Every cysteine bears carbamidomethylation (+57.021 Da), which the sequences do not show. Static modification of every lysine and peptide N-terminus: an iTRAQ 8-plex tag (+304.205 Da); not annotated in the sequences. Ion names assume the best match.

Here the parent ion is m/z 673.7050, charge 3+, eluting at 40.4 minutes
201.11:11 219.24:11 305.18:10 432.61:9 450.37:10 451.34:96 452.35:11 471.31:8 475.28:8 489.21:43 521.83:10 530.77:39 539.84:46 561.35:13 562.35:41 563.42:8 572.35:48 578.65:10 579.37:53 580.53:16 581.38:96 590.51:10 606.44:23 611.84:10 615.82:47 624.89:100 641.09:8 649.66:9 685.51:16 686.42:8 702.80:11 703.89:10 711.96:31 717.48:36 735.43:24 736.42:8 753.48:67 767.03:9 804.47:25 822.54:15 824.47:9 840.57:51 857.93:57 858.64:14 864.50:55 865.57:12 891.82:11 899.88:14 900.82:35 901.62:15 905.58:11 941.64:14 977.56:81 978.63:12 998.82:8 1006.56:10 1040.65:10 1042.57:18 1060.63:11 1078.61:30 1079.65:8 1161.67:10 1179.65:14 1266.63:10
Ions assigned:
624.89	b9-H2O²⁺
451.34	y1
581.38	b8-H2O²⁺
977.56	b6
753.48	y4
864.50	b5
579.37	y2
840.57	y5
539.84	b7²⁺
489.21	b6²⁺
562.35	y2-NH3
530.77	b7-H2O²⁺
717.48	b4-H2O
711.96	b11-H2O²⁺
1078.61	b7
735.43	b4
606.44	b3
1042.57	y7
580.53	y2 13C
822.54	y5-H2O
941.64	y6
1179.65	b8
561.35	y2-H2O
865.57	b5 13C
978.63	b6 13C
452.35	y1 13C
1060.63	b7-H2O
521.83	y7²⁺
590.51	b8²⁺
578.65	y8²⁺
1161.67	b8-H2O
1266.63	b9
563.42	y2-NH3 13C
475.28	b2-H2O
1079.65	b7 13C
471.31	y6²⁺
Leading candidate: STIEEITTSSSQK
Confidence: 0.99
PTMs: only the fixed ones
Molecular formula: C71[13C]14H147N21[15N]2O32
Calculated mass: 2018.0993 Da
Error: -3.0 ppm
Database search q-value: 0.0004

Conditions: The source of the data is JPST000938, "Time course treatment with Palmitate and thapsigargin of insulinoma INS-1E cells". Sample: Rattus rattus. Sample conditions: material: INS-1E insulinoma cells; strain: INS-1E. Proteolysis: trypsin. Instrument = LTQ Orbitrap Velos; fragmentation = CID. Low-resolution MS/MS; allow 0.5 m/z on fragment masses.